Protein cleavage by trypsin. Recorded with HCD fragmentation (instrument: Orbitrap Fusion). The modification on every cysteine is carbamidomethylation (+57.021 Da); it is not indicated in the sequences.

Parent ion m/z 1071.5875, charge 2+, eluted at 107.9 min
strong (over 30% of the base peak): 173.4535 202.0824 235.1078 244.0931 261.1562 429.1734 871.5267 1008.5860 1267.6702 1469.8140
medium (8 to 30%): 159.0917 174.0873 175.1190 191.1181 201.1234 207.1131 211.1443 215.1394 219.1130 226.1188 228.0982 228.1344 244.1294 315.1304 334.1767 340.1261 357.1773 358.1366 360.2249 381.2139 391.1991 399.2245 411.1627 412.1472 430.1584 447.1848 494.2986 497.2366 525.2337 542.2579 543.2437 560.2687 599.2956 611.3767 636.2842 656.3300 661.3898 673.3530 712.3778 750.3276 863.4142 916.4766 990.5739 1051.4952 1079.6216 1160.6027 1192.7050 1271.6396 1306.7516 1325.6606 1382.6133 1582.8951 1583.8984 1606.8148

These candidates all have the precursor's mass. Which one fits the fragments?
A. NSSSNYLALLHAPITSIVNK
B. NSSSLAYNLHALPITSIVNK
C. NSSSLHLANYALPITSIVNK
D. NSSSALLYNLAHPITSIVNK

Option: D; peptide: NSSSALLYNLAHPITSIVNK. Matching b and y ions: 8 for A, 9 for B, 6 for C and 15 for D.

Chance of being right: 99%
Matched peaks: 261.16: y2+, 360.22: y3+, 661.39: y6+, 871.53: y8+, 1008.59: y9+, 1079.62: y10+, 1192.71: y11+, 1306.75: y12+, 1469.81: y13+, 1582.90: y14+, 202.08: b2+, 447.18: b5+, 560.27: b6+, 673.35: b7+, 1271.64: b12+, 244.13: y2-NH3+, 990.57: y9-H2O+, 358.14: b4-H2O+, 429.17: b5-H2O+, 430.16: b5-NH3+, 542.26: b6-H2O+, 543.24: b6-NH3+, 656.33: b7-NH3+, 174.09: a2+, 201.12: internal SI, 211.14: internal PI, 215.14: internal IT, 228.13: internal NL, 391.20: internal LYN, 399.22: internal PITS, 611.38: internal PITSIV, 1583.90: y14+ iso1
Looks chimeric with: SFVAGADIAEMSTLNSDEGTK (2+, m/z 1072.00): 235.11: b2+, 334.18: b3+, 636.28: y6+, 750.33: y7+, 863.41: y8+, 1051.50: y10+, 1382.61: y13+